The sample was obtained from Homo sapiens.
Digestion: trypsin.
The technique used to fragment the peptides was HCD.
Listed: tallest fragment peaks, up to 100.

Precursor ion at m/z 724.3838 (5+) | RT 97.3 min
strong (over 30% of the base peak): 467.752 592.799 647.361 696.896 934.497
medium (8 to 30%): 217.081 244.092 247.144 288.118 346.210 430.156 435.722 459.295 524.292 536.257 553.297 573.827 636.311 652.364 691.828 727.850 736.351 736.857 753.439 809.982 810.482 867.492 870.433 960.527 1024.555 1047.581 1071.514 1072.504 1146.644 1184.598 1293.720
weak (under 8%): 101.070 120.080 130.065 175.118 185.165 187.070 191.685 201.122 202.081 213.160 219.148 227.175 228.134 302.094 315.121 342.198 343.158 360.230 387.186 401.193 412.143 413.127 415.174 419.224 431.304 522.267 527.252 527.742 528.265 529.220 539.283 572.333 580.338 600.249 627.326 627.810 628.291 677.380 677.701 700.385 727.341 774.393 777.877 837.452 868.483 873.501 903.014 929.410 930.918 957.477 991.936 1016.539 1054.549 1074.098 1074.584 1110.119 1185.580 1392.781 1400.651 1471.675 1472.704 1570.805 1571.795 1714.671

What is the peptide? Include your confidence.
LPENVVAM(ox)SNLSEAVQDADLLVFVIPHQFIHR (confidence 98%)

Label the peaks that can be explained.
101.070 (immonium Q) | 120.080 (immonium F) | 175.118 (y1) | 185.165 (int LV-CO) | 187.070 (int DA) | 201.122 (int LS) | 202.081 (int SN) | 213.160 (int LV) | 217.081 (int SE) | 219.148 (int VF-CO) | 227.175 (int LL) | 228.134 (int NL) | 244.092 (int EN) | 247.144 (int VF) | 288.118 (int SEA) | 343.158 (int ENV) | 346.210 (int VFV) | 387.186 (int SEAV) | 419.224 (y6 2+) | 430.156 (int QDAD) | 459.295 (int LVFV) | 467.752 (y7 2+) | 524.292 (y8 2+) | 539.283 (int PENVV) | 553.297 (b5) | 572.333 (y4) | 573.827 (y9 2+) | 647.361 (y10 2+) | 652.364 (b6) | 696.896 (y11 2+) | 700.385 (y5) | 753.439 (y12 2+) | 809.982 (y13 2+) | 810.482 (y13 2+ M+1) | 837.452 (y6) | 867.492 (y14 2+) | 870.433 (b8) | 903.014 (y15 2+) | 934.497 (y7) | 957.477 (b9) | 960.527 (y16 2+) | 1024.555 (y17 2+) | 1047.581 (y8) | 1071.514 (b10) | 1074.098 (y18 2+) | 1146.644 (y9) | 1184.598 (b11) | 1293.720 (y10) | 1392.781 (y11) | 1400.651 (b13)

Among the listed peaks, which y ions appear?
y1, y4, y5, y6, y7, y8, y9, y10, y11, y12, y13, y14, y15, y16, y17 and y18.

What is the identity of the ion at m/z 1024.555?
m/z 1024.555 is assigned as y17 2+, that is, the last 17 residues (QDADLLVFVIPHQFIHR), charge 2+.

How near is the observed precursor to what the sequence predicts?
Theoretical m/z 724.3815; mass error +3.2 ppm.

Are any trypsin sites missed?
Zero.